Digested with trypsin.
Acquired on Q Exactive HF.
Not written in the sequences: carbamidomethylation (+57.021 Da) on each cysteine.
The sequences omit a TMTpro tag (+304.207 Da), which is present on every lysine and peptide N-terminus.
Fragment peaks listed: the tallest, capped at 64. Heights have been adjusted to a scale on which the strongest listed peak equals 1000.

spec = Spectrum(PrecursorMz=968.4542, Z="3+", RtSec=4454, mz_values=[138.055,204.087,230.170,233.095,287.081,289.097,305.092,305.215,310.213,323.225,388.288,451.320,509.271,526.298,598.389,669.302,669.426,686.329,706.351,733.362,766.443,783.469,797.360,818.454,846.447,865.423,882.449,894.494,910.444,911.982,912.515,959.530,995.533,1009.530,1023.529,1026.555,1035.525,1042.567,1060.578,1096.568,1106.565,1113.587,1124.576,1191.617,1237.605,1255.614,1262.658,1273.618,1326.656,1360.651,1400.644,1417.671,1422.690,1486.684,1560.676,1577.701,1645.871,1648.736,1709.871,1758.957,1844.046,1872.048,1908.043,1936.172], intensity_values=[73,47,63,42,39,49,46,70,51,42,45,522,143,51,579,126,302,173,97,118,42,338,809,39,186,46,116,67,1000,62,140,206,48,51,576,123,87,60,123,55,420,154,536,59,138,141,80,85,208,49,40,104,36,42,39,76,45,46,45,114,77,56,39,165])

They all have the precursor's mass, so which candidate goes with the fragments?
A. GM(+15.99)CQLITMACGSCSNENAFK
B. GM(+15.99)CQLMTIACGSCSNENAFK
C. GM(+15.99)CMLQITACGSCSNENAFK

Candidate A. Ion types: b and y; matched: 21 for A, 19 for B and 17 for C.

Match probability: 99%
Peak identities: 233.095 = internal TM; 287.081 = internal CGS-18; 289.097 = internal CQ; 305.092 = internal CGS; 305.215 = tag ion; 451.320 = y1; 509.271 = b2; 598.389 = y2; 669.302 = b3; 669.426 = y3; 733.362 = b4-64; 766.443 = y4-17; 783.469 = y4; 797.360 = b4; 846.447 = b5-64; 882.449 = a5; 894.494 = y5-18; 910.444 = b5; 912.515 = y5; 959.530 = b6-64; 995.533 = a6; 1009.530 = y6-17; 1023.529 = b6; 1026.555 = y6; 1060.578 = b7-64; 1096.568 = y7-17; 1106.565 = b7-18; 1113.587 = y7; 1124.576 = b7; 1191.617 = b8-64; 1237.605 = b8-18; 1255.614 = b8; 1262.658 = b9-64; 1273.618 = y8; 1326.656 = b9; 1360.651 = y9; 1400.644 = y10-17; 1417.671 = y10; 1422.690 = b10-64; 1486.684 = b10; 1560.676 = y11-17; 1577.701 = y11; 1648.736 = y12